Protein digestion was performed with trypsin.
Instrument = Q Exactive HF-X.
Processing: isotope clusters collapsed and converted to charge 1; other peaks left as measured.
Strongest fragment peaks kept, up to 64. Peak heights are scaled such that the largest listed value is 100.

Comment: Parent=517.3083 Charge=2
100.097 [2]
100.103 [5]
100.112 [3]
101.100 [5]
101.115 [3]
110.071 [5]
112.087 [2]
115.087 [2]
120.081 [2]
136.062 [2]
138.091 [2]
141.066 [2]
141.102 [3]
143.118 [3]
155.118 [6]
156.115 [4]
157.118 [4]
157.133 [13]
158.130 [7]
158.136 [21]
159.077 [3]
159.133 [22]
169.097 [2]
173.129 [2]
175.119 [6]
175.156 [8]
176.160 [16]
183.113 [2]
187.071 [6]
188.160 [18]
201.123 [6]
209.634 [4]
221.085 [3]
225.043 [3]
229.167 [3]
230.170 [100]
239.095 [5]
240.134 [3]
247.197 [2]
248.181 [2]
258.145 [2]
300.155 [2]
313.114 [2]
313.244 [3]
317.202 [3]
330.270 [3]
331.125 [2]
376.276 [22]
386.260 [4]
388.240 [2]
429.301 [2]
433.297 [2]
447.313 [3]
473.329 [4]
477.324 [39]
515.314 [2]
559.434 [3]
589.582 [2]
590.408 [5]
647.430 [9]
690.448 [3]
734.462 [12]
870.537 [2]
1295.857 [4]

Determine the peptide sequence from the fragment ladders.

At charge 2+, a precursor m/z of 517.3083 gives a neutral mass of 1032.602 Da.

y series (read from the C-terminus; start 19.018, water plus a proton):
y1 376.276: +357.258 = K(+229.16)
y2 477.324: +101.048 = T
y3 590.408: +113.084 = L/I
y4 647.430: +57.022 = G
y5 734.462: +87.032 = S
Last y ion to MH+: 299.15 = tentatively L/I + W, order unknown

With a proton (1.007) as the starting point, the b ladder from the N-terminus reads:
b 187.071: +186.064 = tentatively W, or A + D, or E + G, order unknown
b 300.155: +113.084 = L/I

Together the steps give [186.064]LSGLTK(+229.16), with each open stretch written as its mass. L is written for L/I.

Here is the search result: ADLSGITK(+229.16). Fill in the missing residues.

AD accounts for the 186.064 gap (calc. 186.064).
Whole peptide: calculated 1032.602 Da, measured 1032.602.

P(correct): 99%
Peak assignments:
159.08	a2
187.07	b2
230.17	intact tag
240.13	int. LSG-H2O
258.15	int. LSG
300.16	b3
376.28	y1
477.32	y2
590.41	y3
647.43	y4
734.46	y5